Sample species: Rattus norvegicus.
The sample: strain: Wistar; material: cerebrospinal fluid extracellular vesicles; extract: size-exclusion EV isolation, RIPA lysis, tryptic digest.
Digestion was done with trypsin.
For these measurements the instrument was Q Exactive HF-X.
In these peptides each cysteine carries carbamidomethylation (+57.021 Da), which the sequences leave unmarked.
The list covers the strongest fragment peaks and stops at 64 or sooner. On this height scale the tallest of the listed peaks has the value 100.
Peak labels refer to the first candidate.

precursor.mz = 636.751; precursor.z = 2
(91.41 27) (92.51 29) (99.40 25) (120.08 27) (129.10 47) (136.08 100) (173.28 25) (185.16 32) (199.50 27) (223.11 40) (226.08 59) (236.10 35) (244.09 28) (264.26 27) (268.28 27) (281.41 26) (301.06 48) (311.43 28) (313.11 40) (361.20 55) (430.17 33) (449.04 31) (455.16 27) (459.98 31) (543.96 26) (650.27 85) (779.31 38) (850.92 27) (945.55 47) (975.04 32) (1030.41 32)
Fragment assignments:
136.08 → Y immonium
650.27 → y4+
226.08 → b2-H2O+
361.20 → y2+
313.11 → b3-H2O+
779.31 → y5+
244.09 → b2+
Top hit: ENSYECEWR
P(correct): 99%
PTMs: only the fixed ones
Formula: C53H73N15O20S
Calculated monoisotopic mass: 1271.4877 Da
Share of listed intensity explained: 35%
Backbone bonds with an ion: 4 of 8
Source protein: von Willebrand factor (Vwf, F1M957)
Residues: 1137-1145
Species: Rattus norvegicus
Precursor neutral mass: 1271.487 Da